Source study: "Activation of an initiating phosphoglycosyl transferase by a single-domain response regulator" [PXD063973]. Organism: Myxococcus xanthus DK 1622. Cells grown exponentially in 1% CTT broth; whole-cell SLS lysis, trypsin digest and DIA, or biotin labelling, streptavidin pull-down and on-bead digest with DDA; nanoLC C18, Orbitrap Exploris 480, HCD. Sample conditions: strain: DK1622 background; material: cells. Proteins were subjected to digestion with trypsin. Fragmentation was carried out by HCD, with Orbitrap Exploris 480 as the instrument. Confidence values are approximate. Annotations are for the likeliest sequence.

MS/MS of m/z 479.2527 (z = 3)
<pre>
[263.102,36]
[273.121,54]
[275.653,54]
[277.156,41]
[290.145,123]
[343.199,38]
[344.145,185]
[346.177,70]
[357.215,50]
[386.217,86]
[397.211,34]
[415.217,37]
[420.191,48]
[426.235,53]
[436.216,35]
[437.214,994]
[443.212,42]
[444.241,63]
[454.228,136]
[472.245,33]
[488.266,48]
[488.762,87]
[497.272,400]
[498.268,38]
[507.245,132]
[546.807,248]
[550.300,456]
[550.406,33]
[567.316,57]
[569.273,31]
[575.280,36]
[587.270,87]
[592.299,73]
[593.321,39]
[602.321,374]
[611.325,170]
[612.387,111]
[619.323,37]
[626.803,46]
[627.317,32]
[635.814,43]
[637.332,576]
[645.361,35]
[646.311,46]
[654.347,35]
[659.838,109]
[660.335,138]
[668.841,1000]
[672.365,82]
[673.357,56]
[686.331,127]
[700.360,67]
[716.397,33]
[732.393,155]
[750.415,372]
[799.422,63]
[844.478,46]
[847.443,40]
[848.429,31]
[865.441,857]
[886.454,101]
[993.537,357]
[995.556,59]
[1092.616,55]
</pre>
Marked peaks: int FD (263.102), y2-17 (273.121), y4^2+ (275.653), b5-18^2+ (277.156), y2 (290.145), int VKD (343.199), b3 (344.145), int EVK (357.215), a4 (415.217), y3-17 (420.191), y3 (437.214), b4 (443.212), y8-18^2+ (488.266), y8-17^2+ (488.762), y8^2+ (497.272), y9^2+ (546.807), y4 (550.300), y10-18^2+ (602.321), y10^2+ (611.325), y5-18 (619.323), y5 (637.332), y11-18^2+ (659.838), y11-17^2+ (660.335), y11^2+ (668.841), b6 (686.331), y6 (750.415), b7 (799.422), y7-18 (847.443), y7 (865.441), b8 (886.454), y8 (993.537), y9 (1092.616)
Best match: VDEVKDLSLFDR
ID confidence: 99%
Calculated monoisotopic mass: 1434.7355 Da | Precursor error: +0.6 ppm | Intensity explained: 79% | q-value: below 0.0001 | Taxon: Myxococcus xanthus | Observed mass: 1434.736 Da